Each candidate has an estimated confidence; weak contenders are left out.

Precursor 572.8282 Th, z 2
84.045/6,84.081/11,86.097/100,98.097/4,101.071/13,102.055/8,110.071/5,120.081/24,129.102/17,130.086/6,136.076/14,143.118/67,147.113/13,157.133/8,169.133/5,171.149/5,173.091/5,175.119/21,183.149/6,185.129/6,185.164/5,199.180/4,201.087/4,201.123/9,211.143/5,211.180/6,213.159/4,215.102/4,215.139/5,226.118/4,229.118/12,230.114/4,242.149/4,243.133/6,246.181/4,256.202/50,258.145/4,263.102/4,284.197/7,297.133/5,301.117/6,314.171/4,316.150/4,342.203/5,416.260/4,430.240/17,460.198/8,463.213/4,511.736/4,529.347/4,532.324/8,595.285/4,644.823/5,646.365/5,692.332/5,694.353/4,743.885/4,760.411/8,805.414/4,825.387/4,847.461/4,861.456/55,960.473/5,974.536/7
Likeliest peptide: (cam)-LITNNPIFR (0.85)
Modified residues: carbamidomethylation on the N-terminus; Monoisotopic mass: 1143.6400 Da; Share of listed intensity explained: 55%; Cleavages seen: 6 of 8; Measured neutral mass: 1143.642 Da
Identified fragments:
86.10,imm. L/I
120.08,imm. F
143.12,a(1)+
175.12,y(1)+
183.15,internal PI-CO
211.14,internal PI
215.14,internal IT
256.20,a(2)+
284.20,b(2)+
532.32,y(4)+
646.37,y(5)+
760.41,y(6)+
861.46,y(7)+
974.54,y(8)+

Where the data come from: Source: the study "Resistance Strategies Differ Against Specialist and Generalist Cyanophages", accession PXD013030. The peptides come from proteins digested with trypsin. Precursors were fragmented using HCD; instrument: Q Exactive.